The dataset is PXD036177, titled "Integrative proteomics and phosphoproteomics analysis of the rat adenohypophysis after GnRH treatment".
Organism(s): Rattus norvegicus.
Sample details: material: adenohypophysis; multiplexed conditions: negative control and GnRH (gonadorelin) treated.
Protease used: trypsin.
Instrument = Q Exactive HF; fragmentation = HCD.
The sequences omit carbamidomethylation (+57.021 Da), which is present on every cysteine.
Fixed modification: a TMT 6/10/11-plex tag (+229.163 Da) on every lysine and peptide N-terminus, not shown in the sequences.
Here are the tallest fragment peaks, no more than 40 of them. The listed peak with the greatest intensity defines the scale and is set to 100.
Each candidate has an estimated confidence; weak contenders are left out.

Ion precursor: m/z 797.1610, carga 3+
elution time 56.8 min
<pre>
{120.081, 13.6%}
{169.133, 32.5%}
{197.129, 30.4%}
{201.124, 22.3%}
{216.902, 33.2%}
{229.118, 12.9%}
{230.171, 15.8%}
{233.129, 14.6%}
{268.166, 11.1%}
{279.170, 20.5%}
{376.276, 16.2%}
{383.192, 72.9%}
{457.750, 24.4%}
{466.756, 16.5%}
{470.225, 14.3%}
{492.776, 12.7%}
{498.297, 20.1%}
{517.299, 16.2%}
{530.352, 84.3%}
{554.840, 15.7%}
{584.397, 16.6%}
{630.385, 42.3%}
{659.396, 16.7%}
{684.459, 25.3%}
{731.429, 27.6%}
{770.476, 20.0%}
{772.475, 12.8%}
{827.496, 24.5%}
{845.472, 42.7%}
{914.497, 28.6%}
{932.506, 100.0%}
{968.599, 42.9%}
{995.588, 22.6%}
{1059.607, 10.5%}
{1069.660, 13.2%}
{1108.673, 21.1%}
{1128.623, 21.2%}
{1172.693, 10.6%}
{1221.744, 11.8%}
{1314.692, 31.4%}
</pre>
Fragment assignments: y1 (376.276), y3 (530.352), y4 (659.396), y5 (772.475), y7 (968.599), b3 (584.397), b4 (770.476), b5 (827.496), b7 (995.588), b8 (1108.673), b9 (1221.744), cleaved tag (230.171)
Best candidate: QLLWGPALLVTPVLEPGK, 99%
PTMs: only the fixed ones; Error: +2.6 ppm; Share of listed intensity explained: 29%; Protein match: Lysosomal alpha-glucosidase (Gaa, A6HL76); Taxon: Rattus norvegicus; Observed mass: 2388.461 Da